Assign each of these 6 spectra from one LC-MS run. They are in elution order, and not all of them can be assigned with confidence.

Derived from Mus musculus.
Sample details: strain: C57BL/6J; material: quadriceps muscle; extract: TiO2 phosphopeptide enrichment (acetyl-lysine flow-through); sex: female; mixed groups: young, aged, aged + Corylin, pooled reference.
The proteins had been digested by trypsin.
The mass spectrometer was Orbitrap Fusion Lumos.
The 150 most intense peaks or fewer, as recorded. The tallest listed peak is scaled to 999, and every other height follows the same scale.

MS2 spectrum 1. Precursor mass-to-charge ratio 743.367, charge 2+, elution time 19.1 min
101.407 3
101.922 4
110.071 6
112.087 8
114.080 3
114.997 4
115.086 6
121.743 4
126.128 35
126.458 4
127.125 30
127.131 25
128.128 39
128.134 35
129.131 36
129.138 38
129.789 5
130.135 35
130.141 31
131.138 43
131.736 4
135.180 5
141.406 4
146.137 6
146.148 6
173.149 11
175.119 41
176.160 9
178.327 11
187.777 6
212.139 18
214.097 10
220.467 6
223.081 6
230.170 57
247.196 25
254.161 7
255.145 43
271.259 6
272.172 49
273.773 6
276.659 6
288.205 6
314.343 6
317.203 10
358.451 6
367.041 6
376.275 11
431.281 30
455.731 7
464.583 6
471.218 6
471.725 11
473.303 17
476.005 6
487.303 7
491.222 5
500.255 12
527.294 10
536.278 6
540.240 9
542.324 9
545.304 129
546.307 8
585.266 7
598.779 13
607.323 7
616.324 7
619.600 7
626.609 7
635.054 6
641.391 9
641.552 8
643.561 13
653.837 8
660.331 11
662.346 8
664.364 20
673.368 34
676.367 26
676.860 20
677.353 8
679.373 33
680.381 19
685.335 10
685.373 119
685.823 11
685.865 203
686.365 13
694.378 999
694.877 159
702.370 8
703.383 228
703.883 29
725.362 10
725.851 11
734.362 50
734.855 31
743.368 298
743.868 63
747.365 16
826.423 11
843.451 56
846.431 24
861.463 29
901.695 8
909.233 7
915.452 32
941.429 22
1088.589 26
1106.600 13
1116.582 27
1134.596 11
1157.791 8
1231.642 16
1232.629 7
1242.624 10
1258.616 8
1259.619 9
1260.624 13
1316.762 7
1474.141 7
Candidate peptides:
  [+229.1629]-SRS[+79.9663]VSDSSVPR, 98%
Molecular formula: C54[13C]4H102N18[15N]O24P
Protein's organism: Mus musculus
Neutral mass: 1484.719 Da
Peak assignments: R-NH3 immonium = 112.09 | reporter ion = 126.13 | reporter ion = 127.13 | reporter ion = 127.13 | reporter ion = 128.13 | reporter ion = 128.13 | reporter ion = 129.13 | reporter ion = 129.14 | reporter ion = 130.14 | reporter ion = 130.14 | reporter ion = 131.14 | y1 = 175.12 | whole tag = 230.17 | y2-H2O = 254.16 | y2-NH3 = 255.15 | y2 = 272.17 | b1 = 317.20 | b6^2 = 471.22 | b2 = 473.30 | y5-H2O = 527.29 | y10-H3PO4^2 = 536.28 | b3-H3PO4 = 542.32 | y5 = 545.30 | y5+i = 546.31 | y10^2 = 585.27 | b9-H2O^2 = 598.78 | b10-H3PO4^2 = 607.32 | b4-H3PO4 = 641.39 | y6 = 660.33 | precursor-H3PO4^2 = 694.38 | precursor-H3PO4^2+i = 694.88 | precursor-H2O^2 = 734.36 | precursor-NH3^2 = 734.86 | precursor^2 = 743.37 | precursor^2+i = 743.87 | y7 = 747.37 | b6-H3PO4 = 843.45 | y8 = 846.43 | y9-H3PO4 = 915.45 | b6 = 941.43 | b9-H3PO4 = 1116.58

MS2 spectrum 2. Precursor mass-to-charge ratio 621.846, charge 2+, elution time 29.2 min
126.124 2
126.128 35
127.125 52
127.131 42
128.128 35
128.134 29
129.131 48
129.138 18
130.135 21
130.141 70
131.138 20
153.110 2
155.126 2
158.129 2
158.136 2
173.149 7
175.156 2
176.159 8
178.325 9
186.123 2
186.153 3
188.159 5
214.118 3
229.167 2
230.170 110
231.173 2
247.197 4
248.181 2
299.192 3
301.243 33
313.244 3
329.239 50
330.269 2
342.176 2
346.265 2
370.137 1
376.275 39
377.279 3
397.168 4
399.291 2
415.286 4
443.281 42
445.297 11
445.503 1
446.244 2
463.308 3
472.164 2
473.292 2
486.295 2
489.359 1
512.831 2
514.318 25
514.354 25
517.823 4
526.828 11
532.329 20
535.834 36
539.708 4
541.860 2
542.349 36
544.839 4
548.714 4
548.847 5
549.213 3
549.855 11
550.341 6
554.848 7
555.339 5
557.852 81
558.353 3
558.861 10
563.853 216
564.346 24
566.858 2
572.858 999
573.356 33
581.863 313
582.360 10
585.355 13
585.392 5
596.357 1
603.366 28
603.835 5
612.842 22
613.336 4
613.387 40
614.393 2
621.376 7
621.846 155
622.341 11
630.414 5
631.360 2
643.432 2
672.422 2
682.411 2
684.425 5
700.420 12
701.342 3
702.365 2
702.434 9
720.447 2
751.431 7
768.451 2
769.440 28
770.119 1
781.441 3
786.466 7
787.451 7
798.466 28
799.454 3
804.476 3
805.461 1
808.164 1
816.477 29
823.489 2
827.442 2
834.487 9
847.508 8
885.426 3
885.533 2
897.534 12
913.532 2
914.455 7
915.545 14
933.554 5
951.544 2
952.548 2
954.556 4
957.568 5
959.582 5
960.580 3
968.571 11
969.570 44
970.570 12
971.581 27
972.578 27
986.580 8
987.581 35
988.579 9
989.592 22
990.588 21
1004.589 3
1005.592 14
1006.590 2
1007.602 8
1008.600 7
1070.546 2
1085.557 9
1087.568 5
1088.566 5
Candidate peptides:
  [+229.1629]-VNVASS[+79.9663]K[+229.1629], 95%
Molecular formula: C45[13C]8H94N11[15N]2O18P
Protein's organism: Mus musculus
Neutral mass: 1241.677 Da
Peak assignments: reporter ion = 126.12 | reporter ion = 126.13 | reporter ion = 127.13 | reporter ion = 127.13 | reporter ion = 128.13 | reporter ion = 128.13 | reporter ion = 129.13 | reporter ion = 129.14 | reporter ion = 130.14 | reporter ion = 130.14 | reporter ion = 131.14 | internal-NV-CO = 186.12 | internal-NV = 214.12 | whole tag = 230.17 | whole tag+i = 231.17 | a1 = 301.24 | b1 = 329.24 | y1 = 376.28 | y1+i = 377.28 | a2 = 415.29 | b2 = 443.28 | y2-H3PO4 = 445.30 | a3 = 514.35 | y3-H3PO4 = 532.33 | b3 = 542.35 | precursor-H3PO4^2 = 572.86 | precursor-H3PO4^2+i = 573.36 | a4 = 585.39 | b4-NH3 = 596.36 | y4-H3PO4 = 603.37 | precursor-H2O^2 = 612.84 | precursor-NH3^2 = 613.34 | b4 = 613.39 | b4+i = 614.39 | precursor^2 = 621.85 | a5 = 672.42 | b5-H2O = 682.41 | b5 = 700.42 | y4 = 701.34 | y5-H3PO4 = 702.43 | b6-H3PO4 = 769.44 | y6-H3PO4 = 816.48 | y6 = 914.46

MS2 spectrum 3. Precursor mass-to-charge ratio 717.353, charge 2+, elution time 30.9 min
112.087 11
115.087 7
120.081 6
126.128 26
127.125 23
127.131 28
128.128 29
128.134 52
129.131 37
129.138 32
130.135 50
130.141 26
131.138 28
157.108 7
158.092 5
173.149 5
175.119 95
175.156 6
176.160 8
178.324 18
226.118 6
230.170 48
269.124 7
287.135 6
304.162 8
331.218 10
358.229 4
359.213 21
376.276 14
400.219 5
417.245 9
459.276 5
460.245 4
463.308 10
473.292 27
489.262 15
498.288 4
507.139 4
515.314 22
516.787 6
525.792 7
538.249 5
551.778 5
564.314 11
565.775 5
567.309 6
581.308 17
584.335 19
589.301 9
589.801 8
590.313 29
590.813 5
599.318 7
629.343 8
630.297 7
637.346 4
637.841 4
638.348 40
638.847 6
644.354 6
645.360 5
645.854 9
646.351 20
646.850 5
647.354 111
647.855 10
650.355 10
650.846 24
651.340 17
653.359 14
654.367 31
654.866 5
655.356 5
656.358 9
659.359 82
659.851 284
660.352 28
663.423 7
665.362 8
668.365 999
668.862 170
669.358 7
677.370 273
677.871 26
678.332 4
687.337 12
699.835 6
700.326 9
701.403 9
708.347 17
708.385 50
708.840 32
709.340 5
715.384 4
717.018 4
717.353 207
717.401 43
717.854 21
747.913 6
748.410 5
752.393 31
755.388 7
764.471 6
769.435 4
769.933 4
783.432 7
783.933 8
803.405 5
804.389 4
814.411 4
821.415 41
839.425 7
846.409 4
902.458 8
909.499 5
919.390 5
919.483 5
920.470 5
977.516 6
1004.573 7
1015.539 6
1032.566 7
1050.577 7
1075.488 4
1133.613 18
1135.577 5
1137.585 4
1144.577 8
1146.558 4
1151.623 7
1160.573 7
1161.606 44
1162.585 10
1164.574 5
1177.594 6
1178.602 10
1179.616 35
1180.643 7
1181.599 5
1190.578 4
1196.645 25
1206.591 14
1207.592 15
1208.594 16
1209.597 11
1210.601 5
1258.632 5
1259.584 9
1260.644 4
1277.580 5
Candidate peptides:
  [+229.1629]-ERS[+79.9663]STFLER, 85%
  [+229.1629]-ERSST[+79.9663]FLER, 10%
Molecular formula: C55[13C]4H98N16[15N]O22P
Protein's organism: Mus musculus
Neutral mass: 1432.691 Da
Peak assignments, taking the likeliest candidate: R-NH3 immonium = 112.09 | F immonium = 120.08 | reporter ion = 126.13 | reporter ion = 127.13 | reporter ion = 127.13 | reporter ion = 128.13 | reporter ion = 128.13 | reporter ion = 129.13 | reporter ion = 129.14 | reporter ion = 130.14 | reporter ion = 130.14 | reporter ion = 131.14 | y1-H2O = 157.11 | y1-NH3 = 158.09 | y1 = 175.12 | whole tag = 230.17 | y2-NH3 = 287.14 | y2 = 304.16 | a1 = 331.22 | b1 = 359.21 | y3-NH3 = 400.22 | y3 = 417.25 | b6-H3PO4^2 = 460.25 | y8-H3PO4^2 = 489.26 | b2-NH3 = 498.29 | b2 = 515.31 | b7-H3PO4^2 = 516.79 | y8^2 = 538.25 | y4 = 564.31 | b7^2 = 565.78 | b8-H3PO4^2 = 581.31 | b3-H3PO4 = 584.34 | b8^2 = 630.30 | y5-H2O = 647.35 | y5 = 665.36 | precursor-H3PO4^2 = 668.37 | precursor-H3PO4^2+i = 668.86 | precursor-H3PO4^2+2i = 669.36 | precursor-H2O^2 = 708.35 | precursor-NH3^2 = 708.84 | precursor-NH3^2+i = 709.34 | precursor^2 = 717.35 | precursor^2+i = 717.85 | y6 = 752.39 | y7-H3PO4 = 821.42 | y7 = 919.39 | b6-H3PO4 = 919.48 | y8-H3PO4 = 977.52 | b7-H3PO4 = 1032.57 | y8 = 1075.49 | b8-H3PO4 = 1161.61 | b8 = 1259.58

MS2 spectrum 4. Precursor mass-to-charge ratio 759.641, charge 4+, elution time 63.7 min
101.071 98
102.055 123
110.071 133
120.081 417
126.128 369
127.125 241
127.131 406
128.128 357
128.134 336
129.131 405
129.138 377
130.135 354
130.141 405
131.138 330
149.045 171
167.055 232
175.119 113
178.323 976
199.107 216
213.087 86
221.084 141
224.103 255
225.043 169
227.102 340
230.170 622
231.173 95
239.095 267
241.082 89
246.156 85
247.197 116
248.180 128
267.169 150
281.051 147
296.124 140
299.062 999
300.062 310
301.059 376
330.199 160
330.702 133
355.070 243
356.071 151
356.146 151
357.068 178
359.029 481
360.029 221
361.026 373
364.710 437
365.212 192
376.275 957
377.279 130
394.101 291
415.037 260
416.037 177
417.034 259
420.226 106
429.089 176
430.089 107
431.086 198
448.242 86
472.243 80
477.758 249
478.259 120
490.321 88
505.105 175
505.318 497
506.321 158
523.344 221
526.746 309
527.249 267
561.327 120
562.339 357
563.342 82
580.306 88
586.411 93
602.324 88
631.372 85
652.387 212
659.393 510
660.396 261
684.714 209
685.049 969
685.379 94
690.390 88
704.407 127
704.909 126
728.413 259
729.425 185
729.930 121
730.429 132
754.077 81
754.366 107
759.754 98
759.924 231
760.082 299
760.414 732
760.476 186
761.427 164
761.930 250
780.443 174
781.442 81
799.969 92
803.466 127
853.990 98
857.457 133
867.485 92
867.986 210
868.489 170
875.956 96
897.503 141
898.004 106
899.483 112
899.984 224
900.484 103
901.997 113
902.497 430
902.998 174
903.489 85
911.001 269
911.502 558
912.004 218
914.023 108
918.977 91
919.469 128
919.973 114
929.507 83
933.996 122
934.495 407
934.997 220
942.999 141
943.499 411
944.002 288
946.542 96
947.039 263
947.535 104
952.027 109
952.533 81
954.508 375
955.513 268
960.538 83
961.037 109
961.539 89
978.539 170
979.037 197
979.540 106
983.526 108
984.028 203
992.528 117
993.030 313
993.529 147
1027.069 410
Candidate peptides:
  [+229.1629]-M[+15.9949]AIQVDK[+229.1629]FNFESVPES[+79.9663]PGEK[+229.1629], 99%
Molecular formula: C124[13C]12H215N27[15N]3O43PS
Protein's organism: Mus musculus
Neutral mass: 3034.535 Da
Peak assignments: Q immonium = 101.07 | E immonium = 102.06 | F immonium = 120.08 | reporter ion = 126.13 | reporter ion = 127.13 | reporter ion = 127.13 | reporter ion = 128.13 | reporter ion = 128.13 | reporter ion = 129.13 | reporter ion = 129.14 | reporter ion = 130.14 | reporter ion = 130.14 | reporter ion = 131.14 | whole tag = 230.17 | whole tag+i = 231.17 | y4^2 = 330.20 | y4^2+i = 330.70 | y5-H3PO4^2 = 364.71 | y5-H3PO4^2+i = 365.21 | y1 = 376.28 | y1+i = 377.28 | internal-PES[+79.9663] = 394.10 | b2 = 448.24 | y7-H3PO4^2 = 477.76 | y7-H3PO4^2+i = 478.26 | y2 = 505.32 | y2+i = 506.32 | y7^2 = 526.75 | y7^2+i = 527.25 | b3 = 561.33 | y3 = 562.34 | y3+i = 563.34 | y4 = 659.39 | y4+i = 660.40 | b8^2 = 704.41 | b8^2+i = 704.91 | y5-H3PO4 = 728.41 | b9^2 = 761.43 | b9^2+i = 761.93 | y6-H3PO4 = 857.46 | b11^2 = 899.48 | b11^2+i = 899.98 | b11^2+2i = 900.48 | b12-H2O^2 = 934.00 | b12^2 = 943.00 | y7-H3PO4 = 954.51 | y7-H3PO4+i = 955.51 | b13-H2O^2 = 983.53 | b13-NH3^2 = 984.03 | b13^2 = 992.53

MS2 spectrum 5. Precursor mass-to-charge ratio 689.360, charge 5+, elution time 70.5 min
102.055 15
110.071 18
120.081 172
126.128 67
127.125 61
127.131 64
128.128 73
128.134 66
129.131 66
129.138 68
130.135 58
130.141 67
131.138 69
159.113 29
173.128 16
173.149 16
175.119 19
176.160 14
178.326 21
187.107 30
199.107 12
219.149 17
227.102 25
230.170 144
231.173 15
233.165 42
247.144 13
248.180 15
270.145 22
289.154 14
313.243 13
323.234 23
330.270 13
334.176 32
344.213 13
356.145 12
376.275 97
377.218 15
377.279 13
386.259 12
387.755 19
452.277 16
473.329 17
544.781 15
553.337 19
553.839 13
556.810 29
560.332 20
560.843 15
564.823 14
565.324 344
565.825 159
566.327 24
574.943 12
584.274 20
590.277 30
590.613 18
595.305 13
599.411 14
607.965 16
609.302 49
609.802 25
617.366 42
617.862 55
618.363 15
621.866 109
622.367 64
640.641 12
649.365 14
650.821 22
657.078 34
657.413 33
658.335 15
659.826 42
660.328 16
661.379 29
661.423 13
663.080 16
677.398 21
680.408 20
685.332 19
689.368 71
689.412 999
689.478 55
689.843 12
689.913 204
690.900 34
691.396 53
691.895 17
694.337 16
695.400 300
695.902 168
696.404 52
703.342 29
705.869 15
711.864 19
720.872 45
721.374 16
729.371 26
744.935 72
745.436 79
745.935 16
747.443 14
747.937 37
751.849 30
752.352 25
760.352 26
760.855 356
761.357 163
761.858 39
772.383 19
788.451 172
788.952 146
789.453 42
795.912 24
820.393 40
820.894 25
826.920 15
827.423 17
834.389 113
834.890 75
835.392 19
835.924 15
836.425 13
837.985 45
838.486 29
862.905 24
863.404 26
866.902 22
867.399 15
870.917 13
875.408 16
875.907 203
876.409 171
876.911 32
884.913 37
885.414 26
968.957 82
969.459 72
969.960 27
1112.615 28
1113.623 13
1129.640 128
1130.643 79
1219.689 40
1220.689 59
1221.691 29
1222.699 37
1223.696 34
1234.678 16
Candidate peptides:
  [+229.1629]-NK[+229.1629]Y[+79.9663]GSETSDFTVSVFIPEEELRK[+229.1629], 80%
  [+229.1629]-NK[+229.1629]YGS[+79.9663]ETSDFTVSVFIPEEELRK[+229.1629], 15%
Protein's organism: Mus musculus
Neutral mass: 3441.764 Da
Peak assignments, taking the likeliest candidate: E immonium = 102.06 | F immonium = 120.08 | reporter ion = 126.13 | reporter ion = 127.13 | reporter ion = 127.13 | reporter ion = 128.13 | reporter ion = 128.13 | reporter ion = 129.13 | reporter ion = 129.14 | reporter ion = 130.14 | reporter ion = 130.14 | reporter ion = 131.14 | internal-VS-CO = 159.11 | internal-VS = 187.11 | internal-PE-CO = 199.11 | internal-VF-CO = 219.15 | internal-PE = 227.10 | whole tag = 230.17 | whole tag+i = 231.17 | internal-VF = 247.14 | y3^2 = 323.23 | internal-SVF = 334.18 | b1 = 344.21 | internal-PEE = 356.15 | y1 = 376.28 | y7^3 = 377.22 | y1+i = 377.28 | y4^2 = 387.76 | y5^2 = 452.28 | b5^2 = 544.78 | y7-NH3^2 = 556.81 | y7^2 = 565.32 | y7^2+i = 565.83 | y7^2+2i = 566.33 | b6^2 = 609.30 | b6^2+i = 609.80 | y8^2 = 621.87 | y8^2+i = 622.37 | b7-H2O^2 = 650.82 | b7^2 = 659.83 | b7^2+i = 660.33 | b8-H2O^2 = 694.34 | y9^2 = 695.40 | y9^2+i = 695.90 | y9^2+2i = 696.40 | b8^2 = 703.34 | y10^2 = 744.94 | y10^2+i = 745.44 | y10^2+2i = 745.94 | b9-H2O^2 = 751.85 | b9-H2O^2+i = 752.35 | b9^2 = 760.86 | b9^2+i = 761.36 | b9^2+2i = 761.86 | y11^2 = 788.45 | y11^2+i = 788.95 | y11^2+2i = 789.45 | b10^2 = 834.39 | b10^2+i = 834.89 | b10^2+2i = 835.39 | y12^2 = 837.99 | y12^2+i = 838.49 | b11-H2O^2 = 875.91 | b11-H2O^2+i = 876.41 | b11-H2O^2+2i = 876.91 | b11^2 = 884.91 | b11^2+i = 885.41 | b13-H2O^2 = 968.96 | b13-H2O^2+i = 969.46 | b13-H2O^2+2i = 969.96 | y7-NH3 = 1112.62 | y7-NH3+i = 1113.62 | y7 = 1129.64 | y7+i = 1130.64

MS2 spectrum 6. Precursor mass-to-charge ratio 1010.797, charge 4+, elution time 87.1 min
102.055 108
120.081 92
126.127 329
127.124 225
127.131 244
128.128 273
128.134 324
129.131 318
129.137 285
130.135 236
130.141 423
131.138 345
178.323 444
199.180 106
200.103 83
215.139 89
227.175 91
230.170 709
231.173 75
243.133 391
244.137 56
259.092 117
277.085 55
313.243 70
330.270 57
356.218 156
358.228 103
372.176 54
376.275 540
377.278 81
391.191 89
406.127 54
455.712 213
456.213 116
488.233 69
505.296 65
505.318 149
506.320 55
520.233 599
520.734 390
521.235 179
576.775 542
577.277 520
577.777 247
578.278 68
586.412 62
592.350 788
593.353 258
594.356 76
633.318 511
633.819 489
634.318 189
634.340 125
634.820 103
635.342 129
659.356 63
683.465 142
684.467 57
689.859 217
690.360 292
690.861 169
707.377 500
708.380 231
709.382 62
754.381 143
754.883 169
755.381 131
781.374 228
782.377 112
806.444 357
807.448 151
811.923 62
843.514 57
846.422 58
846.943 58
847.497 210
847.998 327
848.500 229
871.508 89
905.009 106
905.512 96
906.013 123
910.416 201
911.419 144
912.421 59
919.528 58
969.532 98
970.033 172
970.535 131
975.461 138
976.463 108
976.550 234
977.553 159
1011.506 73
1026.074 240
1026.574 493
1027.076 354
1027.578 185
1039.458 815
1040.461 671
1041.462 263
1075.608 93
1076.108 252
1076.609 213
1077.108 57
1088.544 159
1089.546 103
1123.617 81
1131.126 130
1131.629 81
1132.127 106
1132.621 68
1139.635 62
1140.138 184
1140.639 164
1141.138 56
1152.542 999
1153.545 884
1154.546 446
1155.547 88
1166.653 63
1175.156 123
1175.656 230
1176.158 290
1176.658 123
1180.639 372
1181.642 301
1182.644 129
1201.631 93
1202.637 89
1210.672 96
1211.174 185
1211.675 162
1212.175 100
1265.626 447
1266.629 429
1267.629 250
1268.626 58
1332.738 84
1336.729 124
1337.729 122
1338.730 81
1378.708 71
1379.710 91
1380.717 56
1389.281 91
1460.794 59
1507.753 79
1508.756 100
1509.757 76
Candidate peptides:
  [+229.1629]-QFEM[+15.9949]EELILELAAQVLEDK[+229.1629]GVGFGLVDSEK[+229.1629], 99%
Molecular formula: C173[13C]12H298N37[15N]3O57S
Protein's organism: Mus musculus
Neutral mass: 4039.159 Da
Peak assignments: E immonium = 102.06 | F immonium = 120.08 | reporter ion = 126.13 | reporter ion = 127.12 | reporter ion = 127.13 | reporter ion = 128.13 | reporter ion = 128.13 | reporter ion = 129.13 | reporter ion = 129.14 | reporter ion = 130.14 | reporter ion = 130.14 | reporter ion = 131.14 | internal-LI-CO = 199.18 | internal-AQ = 200.10 | internal-EL-CO = 215.14 | internal-LI = 227.18 | whole tag = 230.17 | whole tag+i = 231.17 | internal-EL = 243.13 | internal-EL+i = 244.14 | internal-EE = 259.09 | internal-EM[+15.9949] = 277.09 | internal-ELI = 356.22 | b1 = 358.23 | internal-EEL = 372.18 | y1 = 376.28 | y1+i = 377.28 | internal-EM[+15.9949]E = 406.13 | b2 = 505.30 | y2 = 505.32 | y2+i = 506.32 | y3 = 592.35 | y3+i = 593.35 | y3+2i = 594.36 | b3 = 634.34 | internal-EDK[+229.1629]G = 659.36 | y4 = 707.38 | y4+i = 708.38 | y4+2i = 709.38 | b4 = 781.37 | b4+i = 782.38 | y5 = 806.44 | y5+i = 807.45 | b5-CH4SO = 846.42 | y12^2 = 847.50 | y12^2+i = 848.00 | y12^2+2i = 848.50 | y13^2 = 905.01 | y13^2+i = 905.51 | y13^2+2i = 906.01 | b5 = 910.42 | b5+i = 911.42 | b5+2i = 912.42 | y6 = 919.53 | y14^2 = 969.53 | y14^2+i = 970.03 | y14^2+2i = 970.54 | b6-CH4SO = 975.46 | b6-CH4SO+i = 976.46 | y7 = 976.55 | y7+i = 977.55 | y15^2 = 1026.07 | y15^2+i = 1026.57 | y15^2+2i = 1027.08 | y15^2+3i = 1027.58 | b6 = 1039.46 | b6+i = 1040.46 | b6+2i = 1041.46 | y16^2 = 1075.61 | b7-CH4SO = 1088.54 | b7-CH4SO+i = 1089.55 | y8 = 1123.62 | y17-NH3^2 = 1131.13 | y17-NH3^2+i = 1131.63 | y17-NH3^2+2i = 1132.13 | y17-NH3^2+3i = 1132.62 | y17^2 = 1139.64 | b7 = 1152.54 | b7+i = 1153.55 | b7+2i = 1154.55 | b7+3i = 1155.55 | y18^2 = 1175.16 | y18^2+i = 1175.66 | y18^2+2i = 1176.16 | y18^2+3i = 1176.66 | y9 = 1180.64 | y9+i = 1181.64 | y9+2i = 1182.64 | b8-CH4SO = 1201.63 | b8-CH4SO+i = 1202.64 | y19^2 = 1210.67 | y19^2+i = 1211.17 | y19^2+2i = 1211.68 | y19^2+3i = 1212.18 | b8 = 1265.63 | b8+i = 1266.63 | b8+2i = 1267.63 | b8+3i = 1268.63 | y11 = 1336.73 | y11+i = 1337.73 | y11+2i = 1338.73 | b9 = 1378.71 | b9+i = 1379.71 | b9+2i = 1380.72 | b10 = 1507.75 | b10+i = 1508.76 | b10+2i = 1509.76